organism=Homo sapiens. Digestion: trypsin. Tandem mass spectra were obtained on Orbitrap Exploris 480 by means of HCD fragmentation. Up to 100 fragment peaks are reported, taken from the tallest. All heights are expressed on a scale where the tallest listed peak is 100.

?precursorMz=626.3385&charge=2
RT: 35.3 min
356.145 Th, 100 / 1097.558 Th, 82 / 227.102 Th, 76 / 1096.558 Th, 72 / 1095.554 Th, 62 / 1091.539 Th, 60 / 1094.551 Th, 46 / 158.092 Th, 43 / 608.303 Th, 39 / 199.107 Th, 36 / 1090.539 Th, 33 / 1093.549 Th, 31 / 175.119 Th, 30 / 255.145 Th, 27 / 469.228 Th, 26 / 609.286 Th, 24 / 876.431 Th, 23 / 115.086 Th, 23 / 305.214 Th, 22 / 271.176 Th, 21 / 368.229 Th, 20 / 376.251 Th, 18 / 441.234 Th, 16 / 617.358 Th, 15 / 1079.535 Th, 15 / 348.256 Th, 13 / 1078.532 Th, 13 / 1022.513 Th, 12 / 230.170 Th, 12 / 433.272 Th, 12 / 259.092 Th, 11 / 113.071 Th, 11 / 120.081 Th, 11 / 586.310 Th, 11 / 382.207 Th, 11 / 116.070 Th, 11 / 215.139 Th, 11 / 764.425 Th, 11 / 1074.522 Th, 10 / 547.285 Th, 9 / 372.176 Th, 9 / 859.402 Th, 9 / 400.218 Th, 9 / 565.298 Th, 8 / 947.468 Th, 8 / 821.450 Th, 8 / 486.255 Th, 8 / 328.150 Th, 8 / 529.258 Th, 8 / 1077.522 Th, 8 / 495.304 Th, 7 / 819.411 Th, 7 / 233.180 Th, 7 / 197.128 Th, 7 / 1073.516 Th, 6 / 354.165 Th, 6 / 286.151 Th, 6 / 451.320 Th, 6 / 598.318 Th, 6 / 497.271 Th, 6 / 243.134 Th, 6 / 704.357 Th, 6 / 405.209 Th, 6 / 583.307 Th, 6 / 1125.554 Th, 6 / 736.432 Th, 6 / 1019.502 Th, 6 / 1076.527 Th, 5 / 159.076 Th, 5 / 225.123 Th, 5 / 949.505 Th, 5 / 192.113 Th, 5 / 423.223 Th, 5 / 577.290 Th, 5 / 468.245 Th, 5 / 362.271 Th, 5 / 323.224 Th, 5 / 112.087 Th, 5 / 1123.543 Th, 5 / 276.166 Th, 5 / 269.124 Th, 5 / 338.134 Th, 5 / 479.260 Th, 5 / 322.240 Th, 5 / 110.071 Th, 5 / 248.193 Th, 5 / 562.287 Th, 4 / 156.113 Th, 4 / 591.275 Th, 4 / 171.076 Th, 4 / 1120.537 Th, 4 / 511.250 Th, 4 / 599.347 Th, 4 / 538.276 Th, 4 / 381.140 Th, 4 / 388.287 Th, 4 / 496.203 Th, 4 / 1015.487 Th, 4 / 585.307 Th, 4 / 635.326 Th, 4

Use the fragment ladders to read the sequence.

In neutral form, the 2+ precursor at m/z 626.3385 has a mass of 1250.662 Da.

Series: y; read from: C-terminus; start: water plus a proton (19.018):
y1 175.119: +156.101 = R
y? 635.326: +460.207 = a gap, left open
y? 819.411: +184.085 = maybe P + S; order not shown
y? 876.431: +57.020 = G
How far from the last y ion to MH+? 375.24 = A with the terminal +304.21

The b ions, taken from the N-terminus, build up from a proton (1.007):
b1 376.251: +375.244 = A with the terminal +304.21
b2 433.272: +57.021 = G
b4 617.358: +184.086 = maybe P + S; order not shown
b5 764.425: +147.067 = F
b6 821.450: +57.025 = G
b7 949.505: +128.055 = Q
Gap from the last b ion to MH+ - H2O: 284.15 = maybe Q + R; order not shown

Across the two ladders, b 949.505 to the complement of y 175.119: 128.05 = Q

Partial sequence: (tmtpro)-AG[184.086]FGQQR.

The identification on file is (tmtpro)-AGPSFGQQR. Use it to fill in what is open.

Gap 184.086 -> PS (184.085)
The peptide's calculated mass is 1250.669 Da.

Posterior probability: 99%
Peaks accounted for: 158.092 [y_1-NH3], 175.119 [y_1], 876.431 [y_8], 305.214 [cleaved tag], 376.251 [b_1], 617.358 [b_4], 348.256 [a_1], 433.272 [b_2], 120.081 [imm F], 764.425 [b_5], 859.402 [y_8-NH3], 821.450 [b_6], 819.411 [y_7], 286.151 [y_2-NH3], 736.432 [a_5], 949.505 [b_7], 112.087 [imm R-NH3], 599.347 [b_4-H2O], 635.326 [y_5]